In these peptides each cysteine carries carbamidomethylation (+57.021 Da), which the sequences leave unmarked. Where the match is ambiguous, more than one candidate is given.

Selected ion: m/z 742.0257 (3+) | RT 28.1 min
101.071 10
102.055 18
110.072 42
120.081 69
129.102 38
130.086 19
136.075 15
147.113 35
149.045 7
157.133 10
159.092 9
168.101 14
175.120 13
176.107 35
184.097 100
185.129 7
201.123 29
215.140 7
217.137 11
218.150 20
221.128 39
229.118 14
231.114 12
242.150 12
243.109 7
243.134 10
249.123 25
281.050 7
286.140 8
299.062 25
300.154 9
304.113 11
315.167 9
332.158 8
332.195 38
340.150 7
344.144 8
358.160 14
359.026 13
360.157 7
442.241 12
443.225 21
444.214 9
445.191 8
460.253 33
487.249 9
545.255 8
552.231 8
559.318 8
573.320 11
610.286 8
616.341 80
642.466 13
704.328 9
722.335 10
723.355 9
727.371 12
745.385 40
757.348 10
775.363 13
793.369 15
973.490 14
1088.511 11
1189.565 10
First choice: FTTSDVAAIETDK(+100.02)EGVQNAK
Estimated probability: 0.99
Mods: succinylation on K13 | Bond coverage: 14 of 19 | Species: Mus musculus | Observed mass: 2223.055 Da | Residues whose order the peaks leave open: F1-T2, T3-D5, V6-A7, I9-E10
Assignments: 616.341 = y(6), 120.081 = imm(F), 745.385 = y(7), 221.128 = a(2), 129.102 = y(1)-H2O, 332.195 = y(3), 147.113 = y(1), 460.253 = y(4), 201.123 = y(2)-NH3, 249.123 = b(2), 443.225 = y(4)-NH3, 218.150 = y(2), 130.086 = y(1)-NH3, 102.055 = imm(E), 793.369 = b(8), 973.490 = y(8), 358.160 = internal-K(+100.02)E, 775.363 = b(8)-H2O, 231.114 = b(2)-H2O, 442.241 = y(4)-H2O, 727.371 = y(7)-H2O, 242.150 = internal-VAA, 304.113 = internal-TSD, 1088.511 = y(9), 722.335 = b(7), 157.133 = internal-AI-CO, 243.134 = internal-IE, 1189.565 = y(10), 101.071 = imm(Q), 315.167 = y(3)-NH3, 704.328 = b(7)-H2O, 487.249 = y(8)^2, 344.144 = internal-DK(+100.02), 559.318 = y(5), 552.231 = b(5), 332.158 = b(3)-H2O, 445.191 = internal-TDK(+100.02), 286.140 = internal-DVA, 243.109 = internal-QN, 215.140 = internal-IE-CO, 340.150 = internal-K(+100.02)E-H2O, 185.129 = internal-AI

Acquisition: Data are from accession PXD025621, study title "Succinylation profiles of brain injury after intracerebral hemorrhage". Sample organism: Mus musculus. The study asks how lysine succinylation of brain proteins changes after intracerebral hemorrhage in mice. Hemorrhage was induced by collagenase injection into the left striatum, with saline-injected sham controls. Brain tissue was taken 3 days later for label-free quantitative succinylproteomics, with three biological replicates per group. Recorded for this sample: strain: C57BL/6; material: brain tissue; treatment: sham (saline injection); time: 3 days after surgery; extract: succinyllysine-enriched peptides. Enzymatic digestion was performed using trypsin. Note that the data were acquired on Q Exactive HF with HCD fragmentation.